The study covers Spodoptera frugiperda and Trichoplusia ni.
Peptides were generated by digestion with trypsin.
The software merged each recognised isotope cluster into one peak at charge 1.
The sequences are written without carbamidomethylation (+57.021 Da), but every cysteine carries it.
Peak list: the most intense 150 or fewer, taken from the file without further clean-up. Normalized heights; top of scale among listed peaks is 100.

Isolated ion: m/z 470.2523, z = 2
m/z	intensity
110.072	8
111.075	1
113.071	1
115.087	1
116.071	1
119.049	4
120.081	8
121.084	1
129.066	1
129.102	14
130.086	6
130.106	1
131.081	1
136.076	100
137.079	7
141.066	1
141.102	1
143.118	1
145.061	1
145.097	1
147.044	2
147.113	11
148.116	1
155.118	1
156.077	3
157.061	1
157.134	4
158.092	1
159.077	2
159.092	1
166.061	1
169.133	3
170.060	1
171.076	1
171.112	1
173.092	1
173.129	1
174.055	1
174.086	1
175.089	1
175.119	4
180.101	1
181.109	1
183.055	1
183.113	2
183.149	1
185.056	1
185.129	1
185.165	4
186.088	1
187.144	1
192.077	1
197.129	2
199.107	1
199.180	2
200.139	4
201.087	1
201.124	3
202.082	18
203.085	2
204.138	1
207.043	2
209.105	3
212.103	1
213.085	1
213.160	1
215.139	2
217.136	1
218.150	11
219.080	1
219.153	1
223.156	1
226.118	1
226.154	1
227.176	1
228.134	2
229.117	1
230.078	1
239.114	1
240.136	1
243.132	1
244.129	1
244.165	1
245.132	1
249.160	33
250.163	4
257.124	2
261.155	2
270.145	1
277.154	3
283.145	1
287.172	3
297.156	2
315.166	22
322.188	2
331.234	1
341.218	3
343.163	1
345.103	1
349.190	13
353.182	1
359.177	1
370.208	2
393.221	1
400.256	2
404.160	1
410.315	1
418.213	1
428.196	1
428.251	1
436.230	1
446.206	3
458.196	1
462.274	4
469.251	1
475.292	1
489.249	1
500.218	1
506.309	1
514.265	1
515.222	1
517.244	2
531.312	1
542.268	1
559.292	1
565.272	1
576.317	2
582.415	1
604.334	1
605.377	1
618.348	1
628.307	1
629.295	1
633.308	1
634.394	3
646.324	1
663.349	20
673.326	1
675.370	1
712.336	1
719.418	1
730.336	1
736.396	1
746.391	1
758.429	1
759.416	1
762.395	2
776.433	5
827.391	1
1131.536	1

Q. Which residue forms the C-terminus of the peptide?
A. That is lysine (K).

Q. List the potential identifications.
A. YLSNIMAK, 0.99

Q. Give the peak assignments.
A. 136.08 -> immonium Y; 249.16 -> a2; 315.17 -> internal-LSN; 663.35 -> y6; 202.08 -> internal-SN; 129.10 -> y1-H2O; 349.19 -> y3; 218.15 -> y2; 147.11 -> y1; 137.08 -> immonium Y iso1; 130.09 -> y1-NH3; 776.43 -> y7; 250.16 -> a2 iso1; 200.14 -> y2-H2O; 462.27 -> y4; 446.21 -> internal-SNIM; 277.15 -> b2; 201.12 -> y2-NH3; 228.13 -> internal-NI; 576.32 -> y5; 203.09 -> internal-MA; 297.16 -> internal-LSN-H2O; 428.25 -> internal-LSNI; 245.13 -> internal-IM; 219.15 -> y2 iso1; 217.14 -> internal-IM-CO; 359.18 -> internal-NIM; 559.29 -> y5-NH3; 758.43 -> y7-H2O; 175.09 -> internal-MA-CO; 148.12 -> y1 iso1; 130.11 -> y1-H2O iso1; 174.09 -> internal-SN-CO; 646.32 -> y6-NH3

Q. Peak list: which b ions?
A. b2.

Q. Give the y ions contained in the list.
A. y1, y2, y3, y4, y5, y6 and y7.

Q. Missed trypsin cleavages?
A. None were missed.